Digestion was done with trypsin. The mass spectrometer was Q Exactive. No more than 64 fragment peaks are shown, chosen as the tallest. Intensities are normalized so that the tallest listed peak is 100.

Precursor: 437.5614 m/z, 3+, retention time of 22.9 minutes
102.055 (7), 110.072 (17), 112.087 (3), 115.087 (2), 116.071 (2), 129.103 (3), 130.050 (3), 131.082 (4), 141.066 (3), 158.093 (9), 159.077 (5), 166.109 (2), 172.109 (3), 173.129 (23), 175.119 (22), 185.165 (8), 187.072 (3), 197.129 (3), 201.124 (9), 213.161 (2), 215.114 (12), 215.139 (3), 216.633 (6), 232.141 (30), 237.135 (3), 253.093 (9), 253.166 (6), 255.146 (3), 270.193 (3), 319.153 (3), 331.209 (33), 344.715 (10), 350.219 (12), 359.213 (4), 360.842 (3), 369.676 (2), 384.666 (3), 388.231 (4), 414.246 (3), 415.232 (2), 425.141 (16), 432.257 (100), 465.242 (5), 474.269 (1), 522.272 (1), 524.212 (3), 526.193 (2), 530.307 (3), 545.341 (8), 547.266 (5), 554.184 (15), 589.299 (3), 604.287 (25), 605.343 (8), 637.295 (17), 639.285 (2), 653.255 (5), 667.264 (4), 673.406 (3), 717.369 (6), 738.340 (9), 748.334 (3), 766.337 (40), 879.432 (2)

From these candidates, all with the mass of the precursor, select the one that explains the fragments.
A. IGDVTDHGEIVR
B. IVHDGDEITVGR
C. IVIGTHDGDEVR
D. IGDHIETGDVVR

B (IVHDGDEITVGR).

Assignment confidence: 0.99
Marked peaks: 102.06 -> imm E | 110.07 -> imm H | 112.09 -> imm R-NH3 | 158.09 -> y1-NH3 | 166.11 -> y3++ | 173.13 -> internal-TV-CO | 175.12 -> y1 | 185.17 -> a2 | 197.13 -> internal-IT-H2O | 201.12 -> internal-TV | 213.16 -> b2 | 215.11 -> y2-NH3 | 215.14 -> internal-IT | 216.63 -> y4++ | 232.14 -> y2 | 237.14 -> internal-VH | 253.09 -> internal-HD | 319.15 -> b6++ | 331.21 -> y3 | 350.22 -> b3 | 414.25 -> y4-H2O | 415.23 -> y4-NH3 | 425.14 -> internal-HDGD | 432.26 -> y4 | 465.24 -> b4 | 522.27 -> b5 | 545.34 -> y5 | 637.30 -> b6 | 738.34 -> a7 | 748.33 -> b7-H2O | 766.34 -> b7